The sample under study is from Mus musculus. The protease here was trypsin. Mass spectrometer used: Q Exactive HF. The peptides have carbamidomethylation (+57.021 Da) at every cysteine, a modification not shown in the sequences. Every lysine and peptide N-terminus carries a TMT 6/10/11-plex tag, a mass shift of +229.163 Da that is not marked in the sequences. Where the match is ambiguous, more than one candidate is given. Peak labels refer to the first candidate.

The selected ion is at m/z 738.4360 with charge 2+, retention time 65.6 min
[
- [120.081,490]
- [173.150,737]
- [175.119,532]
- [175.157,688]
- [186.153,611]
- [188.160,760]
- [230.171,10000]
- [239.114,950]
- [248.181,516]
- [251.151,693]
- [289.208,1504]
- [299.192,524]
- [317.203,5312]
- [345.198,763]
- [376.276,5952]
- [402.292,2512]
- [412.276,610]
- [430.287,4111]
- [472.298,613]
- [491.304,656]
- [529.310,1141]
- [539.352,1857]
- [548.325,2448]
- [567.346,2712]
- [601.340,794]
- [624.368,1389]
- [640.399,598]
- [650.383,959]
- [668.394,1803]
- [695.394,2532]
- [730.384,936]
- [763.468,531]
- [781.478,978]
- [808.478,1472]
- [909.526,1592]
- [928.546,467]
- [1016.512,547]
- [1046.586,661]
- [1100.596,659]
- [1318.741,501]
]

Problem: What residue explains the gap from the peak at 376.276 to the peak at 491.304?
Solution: Peak-to-peak difference 115.028; matches aspartate (D), residue mass 115.027.

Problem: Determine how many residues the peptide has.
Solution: A total of 9 residues.

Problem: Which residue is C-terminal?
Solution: Lysine, written K.

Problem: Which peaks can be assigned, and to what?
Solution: imm(F) (120.081); whole tag (230.171); internal HT (239.114); internal LH (251.151); a_1 (289.208); b_1 (317.203); y_1 (376.276); a_2 (402.292); b_2-18 (412.276); b_2 (430.287); y_2 (491.304); a_3 (539.352); y_3 (548.325); b_3 (567.346); a_4 (640.399); b_4-18 (650.383); b_4 (668.394); y_4 (695.394); b_5-18 (763.468); b_5 (781.478); y_5 (808.478); y_6 (909.526); b_6 (928.546); y_7 (1046.586); b_8 (1100.596)

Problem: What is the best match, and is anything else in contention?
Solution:
1. SLHTLFGDK: 0.99